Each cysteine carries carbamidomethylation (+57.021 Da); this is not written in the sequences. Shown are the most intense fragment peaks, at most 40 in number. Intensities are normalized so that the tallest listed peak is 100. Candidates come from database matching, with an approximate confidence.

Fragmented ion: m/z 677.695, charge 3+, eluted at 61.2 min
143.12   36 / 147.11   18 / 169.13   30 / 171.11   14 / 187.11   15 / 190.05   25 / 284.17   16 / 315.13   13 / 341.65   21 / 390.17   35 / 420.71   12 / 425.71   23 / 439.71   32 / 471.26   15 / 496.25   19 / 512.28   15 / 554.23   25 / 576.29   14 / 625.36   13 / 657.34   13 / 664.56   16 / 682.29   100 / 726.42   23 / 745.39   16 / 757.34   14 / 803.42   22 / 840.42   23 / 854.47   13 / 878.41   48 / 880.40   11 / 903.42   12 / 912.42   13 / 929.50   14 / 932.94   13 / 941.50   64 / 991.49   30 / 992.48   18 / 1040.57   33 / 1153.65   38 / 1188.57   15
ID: [Carbamyl]-SHSAQQPVLVSQTLDIHK (prob. 0.99)
Chemical formula: C87H143N27O29
Monoisotopic mass: 2030.0545 Da
Bonds covered: 12 of 17
From protein: Zinc finger transcription factor Trps1 (TRPS1, Q9UHF7)
Residues: 1013-1030
Taxon: Homo sapiens
Precursor neutral mass: 2030.063 Da
Peak identities: 147.11 is y1, 284.17 is y2, 512.28 is y4, 625.36 is y5, 726.42 is y6, 854.47 is y7, 941.50 is y8, 471.26 is y8++, 1040.57 is y9, 1153.65 is y10, 554.23 is b5, 682.29 is b6, 341.65 is b6++, 390.17 is b7++, 878.41 is b8, 439.71 is b8++, 991.49 is b9, 496.25 is b9++, 187.11 is internal VS

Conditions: Taxonomy: Homo sapiens. Sample details: strain: U2OS; treatment: hydroxyurea; time: 2 h; extract: His10-SUMO-2 conjugate purification (denaturing). Proteins were cut into peptides with trypsin. Fragmentation: HCD.